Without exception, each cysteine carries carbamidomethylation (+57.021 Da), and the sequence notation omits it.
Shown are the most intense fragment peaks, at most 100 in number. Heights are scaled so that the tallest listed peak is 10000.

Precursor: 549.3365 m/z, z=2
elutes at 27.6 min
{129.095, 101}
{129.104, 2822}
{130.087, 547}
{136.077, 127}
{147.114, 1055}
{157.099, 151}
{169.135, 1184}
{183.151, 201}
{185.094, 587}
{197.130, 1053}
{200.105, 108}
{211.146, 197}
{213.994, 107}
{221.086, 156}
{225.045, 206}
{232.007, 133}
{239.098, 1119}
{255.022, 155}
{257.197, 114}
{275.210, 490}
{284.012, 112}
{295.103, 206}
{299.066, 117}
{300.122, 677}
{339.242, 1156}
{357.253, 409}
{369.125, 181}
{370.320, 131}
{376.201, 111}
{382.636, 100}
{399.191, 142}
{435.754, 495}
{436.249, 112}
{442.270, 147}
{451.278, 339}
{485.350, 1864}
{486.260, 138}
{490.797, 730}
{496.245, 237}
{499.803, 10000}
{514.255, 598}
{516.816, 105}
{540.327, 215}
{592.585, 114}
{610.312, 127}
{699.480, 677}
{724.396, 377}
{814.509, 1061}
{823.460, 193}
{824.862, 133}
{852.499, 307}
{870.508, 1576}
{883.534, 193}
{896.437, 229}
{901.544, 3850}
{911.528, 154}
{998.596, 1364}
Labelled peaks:
y1	147.114
y2	275.210
y4	485.350
y6	699.480
y7	814.509
y8	901.544
y8++	451.278
y9	998.596
y9++	499.803
b2	197.130
b4	399.191
b8	823.460
y1-H2O	129.104
y1-NH3	130.087
y2-H2O	257.197
y8-H2O	883.534
y8-H2O++	442.270
y9-H2O++	490.797
a2	169.135
precursor-H2O++	540.327
int. PS-CO	157.099
int. LP-CO	183.151
int. PS	185.094
int. LP	211.146
int. PSD	300.122
int. PLK	339.242
int. PSDTL	514.255
Peptide call: VPSDTLPLKK
How sure: secure
Elemental formula: C50H88N12O15
Error: +8.4 ppm
Intensity explained: 80%
Bond coverage: 7 of 9
Source protein: Forkhead box protein N3 (FOXN3, O00409)
Position in protein: 430-439
Organism: Homo sapiens
Observed mass: 1096.658 Da
Residues whose order the peaks leave open: T5-L6, P7-L8

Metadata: This sample is of Homo sapiens origin. The digestion used trypsin. Precursor fragmentation: HCD.